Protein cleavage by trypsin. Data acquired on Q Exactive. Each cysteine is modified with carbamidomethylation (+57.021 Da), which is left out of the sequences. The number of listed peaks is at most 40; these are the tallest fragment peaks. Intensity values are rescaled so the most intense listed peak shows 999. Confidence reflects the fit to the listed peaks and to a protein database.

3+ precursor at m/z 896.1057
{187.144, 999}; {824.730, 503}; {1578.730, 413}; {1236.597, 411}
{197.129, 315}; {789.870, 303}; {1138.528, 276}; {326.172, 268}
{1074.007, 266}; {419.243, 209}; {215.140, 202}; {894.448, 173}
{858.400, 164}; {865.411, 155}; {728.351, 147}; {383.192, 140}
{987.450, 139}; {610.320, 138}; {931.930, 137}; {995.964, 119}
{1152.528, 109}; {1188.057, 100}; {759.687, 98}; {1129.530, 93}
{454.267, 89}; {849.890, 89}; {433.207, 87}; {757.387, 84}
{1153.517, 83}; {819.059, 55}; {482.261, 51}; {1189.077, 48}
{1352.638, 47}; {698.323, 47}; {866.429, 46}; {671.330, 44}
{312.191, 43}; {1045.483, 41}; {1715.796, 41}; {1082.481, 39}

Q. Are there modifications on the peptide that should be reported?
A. Negative.

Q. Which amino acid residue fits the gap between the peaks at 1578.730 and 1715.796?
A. It works out to 137.066, which fits histidine (H) (residue mass 137.059).

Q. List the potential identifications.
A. TLPVEGVQFHPESIASEHGHDMIR
Confidence in the match: very high

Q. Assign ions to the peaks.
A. y3 at 419.24, y5 at 671.33, y6 at 728.35, y7 at 865.41, y7^2+ at 433.21, y10 at 1152.53, y12 at 1352.64, y14 at 1578.73, y14^2+ at 789.87, y15 at 1715.80, y15^2+ at 858.40, y16^2+ at 931.93, y17^2+ at 995.96, y19^2+ at 1074.01, y20^2+ at 1138.53, y21^2+ at 1188.06, y22^2+ at 1236.60, y22^3+ at 824.73, b2 at 215.14, b3 at 312.19, y15-NH3^2+ at 849.89, y17-NH3^2+ at 987.45, y20-H2O^2+ at 1129.53, b2-H2O at 197.13, a2 at 187.14, internal-PVE at 326.17, internal-PVEG at 383.19, internal-PVEGV at 482.26, internal-PVEGVQ at 610.32